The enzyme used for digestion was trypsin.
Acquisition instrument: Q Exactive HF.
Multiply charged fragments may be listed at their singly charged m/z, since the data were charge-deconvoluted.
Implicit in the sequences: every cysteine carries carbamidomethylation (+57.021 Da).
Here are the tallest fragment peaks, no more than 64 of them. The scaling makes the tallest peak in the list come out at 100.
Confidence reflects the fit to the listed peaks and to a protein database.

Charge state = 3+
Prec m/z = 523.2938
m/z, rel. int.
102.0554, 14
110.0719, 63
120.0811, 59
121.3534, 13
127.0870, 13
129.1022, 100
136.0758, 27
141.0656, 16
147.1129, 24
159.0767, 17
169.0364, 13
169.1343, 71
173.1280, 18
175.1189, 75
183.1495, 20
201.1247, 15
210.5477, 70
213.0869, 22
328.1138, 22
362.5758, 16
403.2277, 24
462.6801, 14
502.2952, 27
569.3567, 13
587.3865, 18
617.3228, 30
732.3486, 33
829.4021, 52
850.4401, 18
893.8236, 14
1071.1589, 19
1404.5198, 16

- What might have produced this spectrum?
  1) VKIEVAVPDDVVER - confident

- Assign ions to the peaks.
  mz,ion
175.1189,y1
403.2277,y3
502.2952,y4
617.3228,y5
732.3486,y6
829.4021,y7
328.1138,internal PDD
102.0554,E immonium

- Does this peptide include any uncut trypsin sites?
  Cleavage was missed after K2, for a total of 1.

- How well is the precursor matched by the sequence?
  theoretical_mz=523.2945; error=-1.4 ppm.

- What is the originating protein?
  Nitrogen regulatory protein PII (glnK, Q0KEV0), residues 59 to 72.